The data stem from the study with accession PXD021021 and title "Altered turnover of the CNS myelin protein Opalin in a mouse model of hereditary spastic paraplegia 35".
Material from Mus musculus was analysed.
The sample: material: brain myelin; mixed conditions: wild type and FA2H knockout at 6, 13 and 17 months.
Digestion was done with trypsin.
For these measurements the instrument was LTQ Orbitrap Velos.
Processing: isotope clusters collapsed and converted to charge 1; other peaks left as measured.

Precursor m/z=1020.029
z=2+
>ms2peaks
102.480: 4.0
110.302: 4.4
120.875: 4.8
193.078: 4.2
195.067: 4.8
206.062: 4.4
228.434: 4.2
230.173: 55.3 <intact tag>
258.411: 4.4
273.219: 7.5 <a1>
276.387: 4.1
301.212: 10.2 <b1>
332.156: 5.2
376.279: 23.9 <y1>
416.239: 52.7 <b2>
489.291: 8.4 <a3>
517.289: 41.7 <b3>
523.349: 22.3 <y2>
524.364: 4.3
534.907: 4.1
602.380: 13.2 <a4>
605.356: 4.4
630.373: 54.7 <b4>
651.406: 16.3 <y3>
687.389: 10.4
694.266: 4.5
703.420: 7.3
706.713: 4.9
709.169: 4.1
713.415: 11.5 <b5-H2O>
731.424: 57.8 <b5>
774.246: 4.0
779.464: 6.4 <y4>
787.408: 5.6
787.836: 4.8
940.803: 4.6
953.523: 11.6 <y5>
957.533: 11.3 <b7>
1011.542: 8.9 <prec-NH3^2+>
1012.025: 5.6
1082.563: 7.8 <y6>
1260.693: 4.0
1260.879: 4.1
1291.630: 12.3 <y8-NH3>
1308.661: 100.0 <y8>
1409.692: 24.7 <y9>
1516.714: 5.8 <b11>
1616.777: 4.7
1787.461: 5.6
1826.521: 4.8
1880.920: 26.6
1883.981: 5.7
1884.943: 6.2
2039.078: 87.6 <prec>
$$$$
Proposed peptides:
* (tmt)-ADTLTPEEC(pam)QQFK(tmt) (confidence 0.99)
Modifications: a TMT 6/10/11-plex tag on the N-terminus, propionamide on C9 and a TMT 6/10/11-plex tag on K13; Molecular formula: C83[13C]8H145N19[15N]2O29S; Explained intensity: 79%; Bonds covered: 11 of 12; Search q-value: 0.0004; Protein: Septin-7 (Septin7, O55131); Position in protein: 195-207; Neutral mass: 2038.043 Da; Order taken from the database: P6-E7